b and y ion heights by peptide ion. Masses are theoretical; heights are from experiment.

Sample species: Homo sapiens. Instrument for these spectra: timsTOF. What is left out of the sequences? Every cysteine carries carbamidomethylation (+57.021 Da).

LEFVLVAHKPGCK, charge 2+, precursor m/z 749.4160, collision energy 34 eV
390.202 62 b3
461.218 41 y4
489.271 39 b4
589.313 62 y5
602.355 72 b5
701.423 83 b6
772.460 46 b7
797.409 37 y7
896.477 38 y8
1009.561 100 y9
1037.614 78 b9

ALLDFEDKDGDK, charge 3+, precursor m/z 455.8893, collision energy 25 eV
434.188 48 y4
534.728 64 y9++
560.308 51 b5
562.283 87 y5
591.270 100 y10++
647.812 92 y11++
677.310 71 y6
806.353 60 y7
953.421 52 y8
1068.448 42 y9

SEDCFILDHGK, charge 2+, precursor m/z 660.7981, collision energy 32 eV
332.109 34 b3
456.220 59 y4
492.139 42 b4
569.304 100 y5
639.208 57 b5
682.388 81 y6
752.292 39 b6
829.457 40 y7
865.376 36 b7
989.487 44 y8
1104.514 99 y9
1117.462 46 b9
1174.483 41 b10

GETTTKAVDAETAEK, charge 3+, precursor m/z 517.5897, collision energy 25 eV
448.240 20 y4
577.283 28 y5
581.801 31 y11++
632.325 26 y12++
648.320 25 y6
682.849 100 y13++
689.346 32 b7
763.347 27 y7
788.415 12 b8
862.415 22 y8
903.442 6 b9
933.452 22 y9
974.479 22 b10
1061.547 23 y10

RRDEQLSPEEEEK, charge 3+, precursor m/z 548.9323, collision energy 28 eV
276.155 21 y2
313.210 14 b2
343.172 20 b5++
380.672 24 y6++
399.714 27 b6++
405.198 19 y3
424.188 21 y7++
428.236 8 b3
443.230 30 b7++
534.241 14 y4
556.278 42 b9++
557.279 2 b4
620.799 31 b10++
663.283 14 y5
685.321 100 b11++
685.338 25 b5
749.842 27 b12++
760.336 19 y6
798.422 9 b6
847.368 24 y7
885.454 10 b7
1088.511 9 y9
1217.553 14 y10

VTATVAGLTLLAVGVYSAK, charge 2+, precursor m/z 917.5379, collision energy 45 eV
305.182 85 y3
373.208 9 b4
468.245 72 y4
472.277 46 b5
543.314 68 b6
567.314 75 y5
600.335 45 b7
624.335 52 y6
713.419 63 b8
723.404 55 y7
794.441 48 y8
814.467 52 b9
907.525 43 y9
927.551 41 b10
1020.609 23 y10
1111.672 42 b12
1121.656 54 y11
1210.741 48 b13
1234.741 100 y12
1291.762 77 y13
1362.799 60 y14
1461.868 35 y15

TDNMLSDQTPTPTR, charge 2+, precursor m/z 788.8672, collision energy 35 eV
331.125 37 b3
373.219 29 y3
462.165 29 b4
474.267 36 y4
571.320 100 y5
575.249 14 b5
662.281 24 b6
672.367 26 y6
777.308 39 b7
800.426 4 y7
905.367 26 b8
915.453 34 y8
1002.485 29 y9
1006.415 26 b9
1115.569 44 y10
1204.515 15 b11
1246.610 25 y11
1360.653 22 y12

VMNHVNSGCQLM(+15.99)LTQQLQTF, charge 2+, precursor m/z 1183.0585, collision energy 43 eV
482.218 100 b4
508.277 68 y4
636.335 62 y5
695.329 71 b6
764.394 77 y6
782.361 52 b7
839.383 71 b8
865.441 92 y7
999.414 46 b9
1125.561 47 y9
1127.472 68 b10
1238.645 51 y10
1240.556 71 b11
1387.592 72 b12
1500.676 50 b13
1526.734 64 y12